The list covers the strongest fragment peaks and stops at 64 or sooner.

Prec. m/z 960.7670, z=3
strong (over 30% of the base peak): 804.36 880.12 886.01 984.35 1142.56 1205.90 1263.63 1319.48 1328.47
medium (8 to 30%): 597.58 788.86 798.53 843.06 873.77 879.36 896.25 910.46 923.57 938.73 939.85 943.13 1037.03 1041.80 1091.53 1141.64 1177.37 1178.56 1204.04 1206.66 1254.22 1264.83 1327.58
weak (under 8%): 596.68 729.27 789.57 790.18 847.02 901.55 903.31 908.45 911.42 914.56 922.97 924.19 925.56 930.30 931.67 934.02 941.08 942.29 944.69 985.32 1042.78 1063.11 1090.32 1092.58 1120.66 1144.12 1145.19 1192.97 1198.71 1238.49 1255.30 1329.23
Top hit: LLENGATVDFQ[+0.9840]DRLDC[+57.0215]TAMHWAC[+57.0215]R
Estimated probability: 0.50
Close rivals: LLEN[+0.9840]GATVDFQDRLDC[+57.0215]TAMHWAC[+57.0215]R (confidence 0.20); LLENGATVDFQDR[+0.9840]LDC[+57.0215]TAMHWAC[+57.0215]R (confidence 0.15)
Localization is not certain.
Peak identities, assuming the first: 729.27: y5, 788.86: y12(2+), 984.35: y15(2+), 1041.80: y16(2+), 1091.53: y17(2+), 1177.37: y19(2+), 1205.90: y20(2+), 804.36: y20(3+), 1327.58: y22(2+), 798.53: b8, 1254.22: y21-H2O(2+)

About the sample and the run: The biological source of the sample is Mus musculus. For digestion, trypsin was used. Instrument = LTQ Orbitrap Elite; fragmentation = CID. Low-resolution MS/MS; allow 0.5 m/z on fragment masses.